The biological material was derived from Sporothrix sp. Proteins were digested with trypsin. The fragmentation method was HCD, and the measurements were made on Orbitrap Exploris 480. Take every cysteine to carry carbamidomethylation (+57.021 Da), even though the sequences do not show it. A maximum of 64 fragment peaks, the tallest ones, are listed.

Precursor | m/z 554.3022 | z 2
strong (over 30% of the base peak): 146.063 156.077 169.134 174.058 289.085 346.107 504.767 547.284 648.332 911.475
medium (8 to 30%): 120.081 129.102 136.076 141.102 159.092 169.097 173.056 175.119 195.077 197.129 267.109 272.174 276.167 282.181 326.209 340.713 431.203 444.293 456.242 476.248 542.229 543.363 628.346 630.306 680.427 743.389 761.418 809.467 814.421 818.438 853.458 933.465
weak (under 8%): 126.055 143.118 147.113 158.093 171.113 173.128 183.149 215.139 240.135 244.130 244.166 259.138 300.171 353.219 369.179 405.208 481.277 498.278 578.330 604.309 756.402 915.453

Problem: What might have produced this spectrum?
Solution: VPPALAQFQH
Posterior probability: 99%

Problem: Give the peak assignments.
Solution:
156.077,y(1)+
431.203,y(3)+
630.306,y(5)+
743.389,y(6)+
814.421,y(7)+
911.475,y(8)+
456.242,y(8)++
504.767,y(9)++
197.129,b(2)+
267.109,y(2)-NH3+
169.134,a(2)+
282.181,internal-PAL
353.219,internal-PALA
481.277,internal-PALAQ
578.330,internal-PPALAQ
628.346,internal-PALAQF
120.081,F immonium